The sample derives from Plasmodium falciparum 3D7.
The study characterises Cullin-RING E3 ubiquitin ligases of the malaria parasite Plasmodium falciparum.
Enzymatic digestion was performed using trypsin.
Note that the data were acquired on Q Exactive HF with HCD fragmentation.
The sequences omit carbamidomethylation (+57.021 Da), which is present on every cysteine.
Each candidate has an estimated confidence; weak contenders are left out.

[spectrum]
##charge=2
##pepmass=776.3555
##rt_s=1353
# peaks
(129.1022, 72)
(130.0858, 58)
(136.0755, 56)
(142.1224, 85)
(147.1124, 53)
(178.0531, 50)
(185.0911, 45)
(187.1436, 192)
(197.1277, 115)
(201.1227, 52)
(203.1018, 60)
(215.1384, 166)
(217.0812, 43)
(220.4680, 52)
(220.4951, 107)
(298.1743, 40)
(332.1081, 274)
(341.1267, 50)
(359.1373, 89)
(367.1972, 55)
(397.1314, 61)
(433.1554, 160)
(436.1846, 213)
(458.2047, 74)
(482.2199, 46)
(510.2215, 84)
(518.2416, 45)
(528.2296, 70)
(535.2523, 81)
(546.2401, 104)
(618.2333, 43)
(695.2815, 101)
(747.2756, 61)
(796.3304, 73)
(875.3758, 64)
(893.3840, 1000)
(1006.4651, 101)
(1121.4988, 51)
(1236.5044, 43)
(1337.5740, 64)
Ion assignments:
  147.1124 y1 +K
  436.1846 y3 +CE
  535.2523 y4 +V
  695.2815 y5 +C
  796.3304 y6 +T
  893.3840 y7 +P
  1006.4651 y8 +I
  1121.4988 y9 +D
  1337.5740 y11 +TD
  215.1384 b2 +IT
  546.2401 b5 +TDD
  129.1022 y1-18
  130.0858 y1-17
  875.3758 y7-18
  197.1277 b2-18
  298.1743 b3-18
  528.2296 b5-18
  187.1436 a2
  518.2416 a5
  185.0911 int. TT-18
  203.1018 int. TT
  217.0812 int. TD
  332.1081 int. TDD
  341.1267 int. PTC-18
  359.1373 int. PTC
  433.1554 int. TTDD
  458.2047 int. PTCV
  618.2333 int. PTCVC
  747.2756 int. PTCVCE
Putative peptide: ITTDDIPTCVCEK
How sure: 99%
Elemental formula: C63H106N16O25S2
Monoisotopic mass: 1550.6956 Da
Explained intensity: 84%
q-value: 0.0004
Protein: Rifin (PF3D7_0222600, O96289)
Taxon: Plasmodium falciparum